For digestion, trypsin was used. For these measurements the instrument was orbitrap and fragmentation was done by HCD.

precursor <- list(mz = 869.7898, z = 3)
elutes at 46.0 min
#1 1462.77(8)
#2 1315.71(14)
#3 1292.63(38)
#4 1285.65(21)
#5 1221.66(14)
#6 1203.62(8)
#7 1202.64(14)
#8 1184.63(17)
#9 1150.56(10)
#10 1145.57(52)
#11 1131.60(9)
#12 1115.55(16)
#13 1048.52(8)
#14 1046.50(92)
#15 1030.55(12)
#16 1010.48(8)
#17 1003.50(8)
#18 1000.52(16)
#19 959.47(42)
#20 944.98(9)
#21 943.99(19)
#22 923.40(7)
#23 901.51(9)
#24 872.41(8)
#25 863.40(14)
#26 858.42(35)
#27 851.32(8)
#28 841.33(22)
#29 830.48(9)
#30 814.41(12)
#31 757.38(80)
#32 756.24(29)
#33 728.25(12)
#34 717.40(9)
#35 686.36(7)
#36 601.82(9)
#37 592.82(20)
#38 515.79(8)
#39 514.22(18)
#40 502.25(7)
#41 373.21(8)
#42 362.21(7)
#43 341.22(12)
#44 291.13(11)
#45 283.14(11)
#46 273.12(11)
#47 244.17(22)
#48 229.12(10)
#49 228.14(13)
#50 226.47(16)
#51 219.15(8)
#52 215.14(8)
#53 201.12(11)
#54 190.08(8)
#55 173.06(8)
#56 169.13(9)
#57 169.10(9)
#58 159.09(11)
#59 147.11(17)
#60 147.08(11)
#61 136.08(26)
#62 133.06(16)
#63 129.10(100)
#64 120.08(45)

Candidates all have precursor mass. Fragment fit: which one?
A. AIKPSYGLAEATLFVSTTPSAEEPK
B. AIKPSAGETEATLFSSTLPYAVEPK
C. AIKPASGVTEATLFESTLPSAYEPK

(A)
Matched b and y ions stand at 19 for A, 3 for B and 3 for C.

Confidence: almost certain, 99%
Peak labels: imm F (120.08), y1-H2O+ (129.10), imm Y (136.08), y1+ (147.11), TL internal (215.14), y2+ (244.17), TLF internal (362.21), y3+ (373.21), y4+ (502.25), PSAEE internal (514.22), b10++ (515.79), b12-H2O++ (592.82), b12++ (601.82), b7+ (717.40), y7+ (757.38), b8+ (830.48), y8+ (858.42), b9+ (901.51), y9+ (959.47), b10+ (1030.55), y10+ (1046.50), y11+ (1145.57), b12-H2O+ (1184.63), b12+ (1202.64), y23-NH3++ (1203.62), y12+ (1292.63), b13+ (1315.71), b14+ (1462.77)